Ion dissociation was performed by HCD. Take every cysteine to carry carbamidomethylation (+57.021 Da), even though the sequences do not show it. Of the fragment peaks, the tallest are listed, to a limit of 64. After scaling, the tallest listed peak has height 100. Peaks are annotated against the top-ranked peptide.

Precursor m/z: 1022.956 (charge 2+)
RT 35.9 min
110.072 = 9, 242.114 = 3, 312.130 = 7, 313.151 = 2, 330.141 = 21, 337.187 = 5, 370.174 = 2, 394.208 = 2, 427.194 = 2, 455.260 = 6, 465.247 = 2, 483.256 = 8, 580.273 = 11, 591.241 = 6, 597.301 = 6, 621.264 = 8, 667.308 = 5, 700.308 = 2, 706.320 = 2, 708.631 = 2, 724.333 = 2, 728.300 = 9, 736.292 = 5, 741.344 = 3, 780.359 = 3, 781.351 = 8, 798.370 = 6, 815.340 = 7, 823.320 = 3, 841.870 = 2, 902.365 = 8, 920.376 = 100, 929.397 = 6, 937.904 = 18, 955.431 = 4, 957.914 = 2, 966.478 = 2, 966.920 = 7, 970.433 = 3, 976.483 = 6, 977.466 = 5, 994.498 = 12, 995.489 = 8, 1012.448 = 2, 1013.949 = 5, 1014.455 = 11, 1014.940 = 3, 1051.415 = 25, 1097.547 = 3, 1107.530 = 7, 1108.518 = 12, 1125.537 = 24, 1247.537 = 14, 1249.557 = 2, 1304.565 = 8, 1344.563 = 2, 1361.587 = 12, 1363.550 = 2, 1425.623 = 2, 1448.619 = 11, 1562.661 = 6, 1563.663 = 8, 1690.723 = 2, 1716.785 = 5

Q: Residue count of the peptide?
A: Length: 21 residues.

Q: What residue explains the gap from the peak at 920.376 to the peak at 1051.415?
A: The match is methionine (M): gap 131.039, residue mass 131.040.

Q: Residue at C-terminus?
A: Serine, written S.

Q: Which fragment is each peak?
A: 330.141 (y3 +HSS); 621.264 (y5 +YQ); 736.292 (y6 +D); 823.320 (y7 +S); 920.376 (y8 +P); 1051.415 (y9 +M); 1247.537 (y11 +PV); 1304.565 (y12 +G); 1361.587 (y13 +G); 1448.619 (y14 +S); 1562.661 (y15 +N); 1690.723 (y17 +GA); 937.904 (y19++ +PS); 483.256 (b6); 597.301 (b7 +N); 741.344 (b9 +SG); 798.370 (b10 +G); 994.498 (b12 +PV); 1125.537 (b13 +M); 970.433 (b20++); 312.130 (y3-H2O); 902.365 (y8-H2O); 1344.563 (y13-NH3); 929.397 (y19-NH3++); 957.914 (y20-NH3++); 337.187 (b4-H2O); 394.208 (b5-H2O); 465.247 (b6-H2O); 580.273 (b7-NH3); 667.308 (b8-NH3); 724.333 (b9-NH3); 780.359 (b10-H2O); 781.351 (b10-NH3); 976.483 (b12-H2O); 977.466 (b12-NH3); 1107.530 (b13-H2O); 1108.518 (b13-NH3); 455.260 (a6); 1097.547 (a13); 1013.949 (parent-H2O++); 1014.455 (parent-NH3++); 242.114 (internal GPS); 313.151 (internal PSGA); 427.194 (internal PSGAN); 591.241 (internal PSDYQ); 728.300 (internal PSDYQH); 110.072 (immonium H); 1563.663 (y15 isotope)

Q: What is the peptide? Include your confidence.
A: LGPSGANSGGPVMPSDYQHSS
Certainty: very high

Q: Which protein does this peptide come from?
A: Cyclin-dependent kinase 19 (CDK19, Q9BWU1), residues 442 to 462.

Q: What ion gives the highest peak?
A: The peak at m/z 920.376 belongs to y8, i.e. the last 8 residues (PSDYQHSS), charge 1+.

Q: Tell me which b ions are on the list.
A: b6, b7, b9, b10, b12, b13 and b20.